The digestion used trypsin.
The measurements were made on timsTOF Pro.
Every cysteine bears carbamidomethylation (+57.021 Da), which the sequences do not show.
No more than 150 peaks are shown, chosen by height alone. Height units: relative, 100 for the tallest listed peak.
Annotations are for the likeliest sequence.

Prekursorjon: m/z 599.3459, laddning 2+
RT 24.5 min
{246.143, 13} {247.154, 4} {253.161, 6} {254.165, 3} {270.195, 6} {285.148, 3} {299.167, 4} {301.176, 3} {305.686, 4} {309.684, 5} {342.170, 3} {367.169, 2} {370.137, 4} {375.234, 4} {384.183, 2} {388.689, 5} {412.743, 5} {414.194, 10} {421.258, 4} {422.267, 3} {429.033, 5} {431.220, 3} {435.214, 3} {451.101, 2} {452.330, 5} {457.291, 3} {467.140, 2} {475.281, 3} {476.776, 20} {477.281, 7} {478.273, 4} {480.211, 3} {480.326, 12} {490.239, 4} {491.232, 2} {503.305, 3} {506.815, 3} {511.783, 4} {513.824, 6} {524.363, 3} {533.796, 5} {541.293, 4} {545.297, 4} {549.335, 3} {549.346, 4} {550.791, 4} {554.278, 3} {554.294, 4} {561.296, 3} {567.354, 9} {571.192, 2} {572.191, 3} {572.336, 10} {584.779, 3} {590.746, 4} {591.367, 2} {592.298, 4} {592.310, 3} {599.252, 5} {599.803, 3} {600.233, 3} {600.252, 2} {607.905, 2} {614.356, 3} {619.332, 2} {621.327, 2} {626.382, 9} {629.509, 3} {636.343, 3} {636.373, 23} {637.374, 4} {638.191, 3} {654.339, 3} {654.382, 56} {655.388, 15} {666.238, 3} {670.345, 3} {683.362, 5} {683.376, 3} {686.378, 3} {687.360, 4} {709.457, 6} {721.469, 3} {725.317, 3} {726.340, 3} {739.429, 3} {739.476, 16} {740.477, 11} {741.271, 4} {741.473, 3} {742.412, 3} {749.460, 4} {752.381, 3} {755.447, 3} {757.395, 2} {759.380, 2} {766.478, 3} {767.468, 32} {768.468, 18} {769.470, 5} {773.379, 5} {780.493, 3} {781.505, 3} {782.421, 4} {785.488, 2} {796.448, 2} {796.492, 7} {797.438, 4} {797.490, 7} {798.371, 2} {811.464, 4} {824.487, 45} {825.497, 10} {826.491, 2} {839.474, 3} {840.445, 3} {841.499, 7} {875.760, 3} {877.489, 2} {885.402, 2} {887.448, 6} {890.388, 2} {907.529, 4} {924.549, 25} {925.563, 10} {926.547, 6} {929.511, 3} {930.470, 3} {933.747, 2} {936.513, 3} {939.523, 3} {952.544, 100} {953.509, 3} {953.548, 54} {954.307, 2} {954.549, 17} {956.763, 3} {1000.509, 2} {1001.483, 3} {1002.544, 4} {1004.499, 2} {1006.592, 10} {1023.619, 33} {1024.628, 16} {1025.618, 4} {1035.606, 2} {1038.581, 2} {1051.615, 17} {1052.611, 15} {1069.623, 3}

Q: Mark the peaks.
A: 246.143 y_2, 253.161 b_2-NH3, 299.167 IGQ internal, 375.234 b_7-H2O²⁺, 412.743 b_8²⁺, 414.194 y_4-NH3, 431.220 y_4, 452.330 a_4, 476.776 b_9²⁺, 477.281 b_9²⁺ 13C, 480.326 b_4, 533.796 y_10-H2O²⁺, 549.346 b_5-H2O, 567.354 b_5, 636.373 b_6-H2O, 637.374 b_6-H2O 13C, 654.382 b_6, 655.388 b_6 13C, 739.476 a_7, 740.477 a_7 13C, 749.460 b_7-H2O, 767.468 b_7, 768.468 b_7 13C, 769.470 b_7 13C2, 796.492 a_8, 824.487 b_8, 825.497 b_8 13C, 924.549 a_9, 952.544 b_9, 953.548 b_9 13C, 954.549 b_9 13C2, 1023.619 a_10, 1024.628 a_10 13C, 1051.615 b_10, 1052.611 b_10 13C

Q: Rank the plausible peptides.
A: IRPISSIGQVQ 99%

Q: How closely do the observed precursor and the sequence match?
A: That is an error of -8.7 ppm, since the calculated m/z is 599.3511.

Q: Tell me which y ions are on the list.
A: y2 and y4.